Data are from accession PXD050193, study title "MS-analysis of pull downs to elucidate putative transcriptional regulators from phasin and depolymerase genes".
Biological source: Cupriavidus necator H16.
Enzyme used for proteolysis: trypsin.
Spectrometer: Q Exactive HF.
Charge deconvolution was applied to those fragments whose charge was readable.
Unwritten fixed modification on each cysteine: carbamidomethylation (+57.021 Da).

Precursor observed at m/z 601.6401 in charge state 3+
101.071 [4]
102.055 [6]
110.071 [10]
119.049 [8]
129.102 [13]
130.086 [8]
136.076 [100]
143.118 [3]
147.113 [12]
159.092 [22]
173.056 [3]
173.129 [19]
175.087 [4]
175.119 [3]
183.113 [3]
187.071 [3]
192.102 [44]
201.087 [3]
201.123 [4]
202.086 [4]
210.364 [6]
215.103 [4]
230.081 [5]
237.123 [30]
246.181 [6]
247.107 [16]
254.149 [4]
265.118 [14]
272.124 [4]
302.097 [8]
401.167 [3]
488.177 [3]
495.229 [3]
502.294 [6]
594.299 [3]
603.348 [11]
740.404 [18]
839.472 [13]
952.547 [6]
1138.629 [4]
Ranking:
  YTVDGEWLVHTGAQVK, very high
Monoisotopic mass: 1801.8999 Da
Intensity explained: 79%
Cleavages seen: 9 of 15
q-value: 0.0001
Source protein: Beta protein (H16_A0011, Q0KFQ8)
Fragment matches:
m/z 136.076: Imm-Y
m/z 237.123: a2
m/z 159.092: Imm-W
m/z 173.129: TV-CO internal
m/z 740.404: y7
m/z 247.107: b2-H2O
m/z 265.118: b2
m/z 839.472: y8
m/z 129.102: y1-H2O
m/z 147.113: y1
m/z 603.348: y6
m/z 110.071: Imm-H
m/z 130.086: y1-NH3
m/z 302.097: DGE internal
m/z 102.055: Imm-E
m/z 952.547: y9
m/z 502.294: y5
m/z 246.181: y2
m/z 101.071: Imm-Q
m/z 1138.629: y10
m/z 272.124: VDG internal
m/z 215.103: VD internal
m/z 201.123: TV internal
m/z 187.071: GE internal
m/z 401.167: VDGE internal
m/z 183.113: TV-H2O internal
m/z 488.177: DGEW internal
m/z 173.056: DG internal